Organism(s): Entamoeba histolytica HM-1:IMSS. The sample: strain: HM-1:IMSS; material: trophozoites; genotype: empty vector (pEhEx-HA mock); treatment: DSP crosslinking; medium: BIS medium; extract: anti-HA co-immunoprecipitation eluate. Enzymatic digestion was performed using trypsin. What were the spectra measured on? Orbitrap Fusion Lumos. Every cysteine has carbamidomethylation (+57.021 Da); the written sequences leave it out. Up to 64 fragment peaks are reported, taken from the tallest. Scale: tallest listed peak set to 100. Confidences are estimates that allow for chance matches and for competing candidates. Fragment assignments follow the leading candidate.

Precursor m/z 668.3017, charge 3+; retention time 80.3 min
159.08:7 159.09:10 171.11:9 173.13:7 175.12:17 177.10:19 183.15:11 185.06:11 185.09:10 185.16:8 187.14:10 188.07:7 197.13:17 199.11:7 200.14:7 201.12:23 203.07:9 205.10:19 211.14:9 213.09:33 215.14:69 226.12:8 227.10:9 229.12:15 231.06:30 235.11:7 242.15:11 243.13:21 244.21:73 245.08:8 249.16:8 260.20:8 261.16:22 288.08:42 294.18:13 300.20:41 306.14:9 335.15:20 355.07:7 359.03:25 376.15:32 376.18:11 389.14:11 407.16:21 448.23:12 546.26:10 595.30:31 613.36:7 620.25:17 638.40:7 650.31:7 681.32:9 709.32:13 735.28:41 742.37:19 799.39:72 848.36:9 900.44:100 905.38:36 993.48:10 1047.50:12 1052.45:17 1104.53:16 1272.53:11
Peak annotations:
- 215.14: a2
- 243.13: b2
- 261.16: y2
- 376.15: int. PDY
- 376.18: y3
- 546.26: int. PDYIG
- 620.25: y5
- 709.32: int. PDYIGY
- 735.28: y6
- 848.36: y7
- 905.38: y8
- 1052.45: y9
- 1272.53: y11
Candidate sequences:
- EIPDYIGYFGLDEDDNK, 99%
Modified residues: none
Chemical formula: C90H127N19O33
Calculated mass: 2001.8844 Da
Bond coverage: 9 of 16
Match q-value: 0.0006
Protein's organism: Entamoeba histolytica
Neutral mass: 2001.883 Da
Order not shown by the fragments: E1-I2, P3-I6, G7-Y8, E13-D14, N16-K17